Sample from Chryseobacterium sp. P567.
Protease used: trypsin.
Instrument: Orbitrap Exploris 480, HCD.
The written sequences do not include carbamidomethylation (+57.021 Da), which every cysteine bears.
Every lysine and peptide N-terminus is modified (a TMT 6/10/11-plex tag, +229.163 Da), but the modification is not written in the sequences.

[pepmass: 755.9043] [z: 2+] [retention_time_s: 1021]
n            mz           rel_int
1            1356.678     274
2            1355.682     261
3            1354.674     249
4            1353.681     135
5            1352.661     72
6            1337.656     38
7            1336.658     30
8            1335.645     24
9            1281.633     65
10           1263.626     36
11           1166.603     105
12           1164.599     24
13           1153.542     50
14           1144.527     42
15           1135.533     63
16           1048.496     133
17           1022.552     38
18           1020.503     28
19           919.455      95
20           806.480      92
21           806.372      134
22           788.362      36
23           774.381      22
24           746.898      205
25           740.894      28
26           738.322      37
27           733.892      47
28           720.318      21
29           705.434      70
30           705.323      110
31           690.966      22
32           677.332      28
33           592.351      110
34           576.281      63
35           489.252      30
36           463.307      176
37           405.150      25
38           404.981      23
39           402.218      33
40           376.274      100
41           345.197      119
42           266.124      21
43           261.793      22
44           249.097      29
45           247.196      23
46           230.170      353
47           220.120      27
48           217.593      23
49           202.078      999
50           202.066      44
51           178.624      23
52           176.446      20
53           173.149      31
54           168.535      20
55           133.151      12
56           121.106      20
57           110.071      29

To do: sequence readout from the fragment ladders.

The 2+ precursor at m/z 755.9043 corresponds to a neutral mass of 1509.794 Da.

y series | from C-terminus | start H2O + H+ (19.018):
y1 376.274: +357.256 = K(+229.16)
y2 463.307: +87.033 = S
y3 592.351: +129.044 = E
y4 705.434: +113.083 = L/I
y5 806.480: +101.046 = T
y7 1022.552: +216.072 = a gap consistent with D + T, or E + S
y9 1166.603: +144.051 = a gap consistent with G + S
End of the y ladder to MH+: 344.20 = D with the terminal +229.16

Beginning at a proton (1.007), read the b ions from the N-terminus:
b1 345.197: +344.190 = D with the terminal +229.16
b2 402.218: +57.021 = G
b3 489.252: +87.034 = S
b4 576.281: +87.029 = S
b5 705.323: +129.042 = E
b6 806.372: +101.049 = T
b7 919.455: +113.083 = L/I
b8 1048.496: +129.041 = E
b9 1135.533: +87.037 = S
Between the last b ion and the whole peptide (MH+ - H2O): 357.26 = K(+229.16)

The sequence assigned to this spectrum is DGSSETIESK, and its computed mass is 1509.793 Da. These steps cannot tell L from I.

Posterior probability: 0.99
Peak annotations:
mz,ion
230.170,intact tag
345.197,b1
376.274,y1
402.218,b2
463.307,y2
489.252,b3
576.281,b4
592.351,y3
677.332,a5
705.323,b5
705.434,y4
746.898,prec-H2O++
788.362,b6-H2O
806.372,b6
806.480,y5
919.455,b7
1020.503,a8
1022.552,y7
1048.496,b8
1135.533,b9
1166.603,y9